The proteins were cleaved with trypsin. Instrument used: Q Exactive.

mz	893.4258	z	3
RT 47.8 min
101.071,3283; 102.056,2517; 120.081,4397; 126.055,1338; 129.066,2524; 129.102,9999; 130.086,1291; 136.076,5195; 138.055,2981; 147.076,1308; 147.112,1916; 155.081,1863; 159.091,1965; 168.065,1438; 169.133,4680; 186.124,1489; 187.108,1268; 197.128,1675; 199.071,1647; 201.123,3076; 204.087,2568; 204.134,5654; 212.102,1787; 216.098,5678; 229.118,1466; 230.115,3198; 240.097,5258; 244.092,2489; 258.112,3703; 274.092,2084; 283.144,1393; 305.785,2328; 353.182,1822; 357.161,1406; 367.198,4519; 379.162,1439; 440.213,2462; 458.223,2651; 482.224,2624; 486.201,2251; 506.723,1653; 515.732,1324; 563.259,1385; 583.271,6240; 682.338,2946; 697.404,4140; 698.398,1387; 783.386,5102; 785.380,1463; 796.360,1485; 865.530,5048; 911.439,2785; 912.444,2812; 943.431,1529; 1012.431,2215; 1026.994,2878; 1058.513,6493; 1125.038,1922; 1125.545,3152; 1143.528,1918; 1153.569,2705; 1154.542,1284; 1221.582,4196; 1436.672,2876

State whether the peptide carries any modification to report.
Yes, it has deamidation on Q1 and carbamidomethylation on C6.

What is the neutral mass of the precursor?
2677.256 Da. Working: subtract the proton mass 1.00728 from the m/z, then multiply by 3.

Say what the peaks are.
  147.112 y1
  204.134 y2
  367.198 y3
  482.224 y4
  583.271 y5
  682.338 y6
  783.386 y7
  911.439 y8
  1058.513 y9
  1221.582 y10
  1436.672 y12
  458.223 b4
  515.732 b9^2+
  1143.528 b10
  129.102 y1-H2O
  130.086 y1-NH3
  186.124 y2-H2O
  187.108 y2-NH3
  440.213 b4-H2O
  796.360 b7-H2O
  1012.431 b9-H2O
  506.723 b9-H2O^2+
  563.259 b10-H2O^2+
  102.056 a1
  201.123 internal-SL
  212.102 internal-QT-H2O
  216.098 internal-SQ
  229.118 internal-VE
  230.115 internal-QT
  357.161 internal-PC(cam)V
  379.162 internal-SQY
  486.201 internal-EPC(cam)V
  101.071 immonium Q
  120.081 immonium F
  136.076 immonium Y
  912.444 y8 13C

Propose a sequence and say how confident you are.
Q(deam)AKEPC(cam)VESLVSQYFQTVTDYGK
Conf.: strong

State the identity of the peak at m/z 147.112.
Ion: y1. m/z: 147.112. Corresponds to the last residue (K), charge 1+.

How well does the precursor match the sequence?
The theoretical value, m/z 893.4267, yields a relative error of -1.0 ppm.

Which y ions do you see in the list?
y1, y2, y3, y4, y5, y6, y7, y8, y9, y10 and y12.

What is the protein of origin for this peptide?
Apolipoprotein A-II (APOA2, P02652), residues 24 to 46.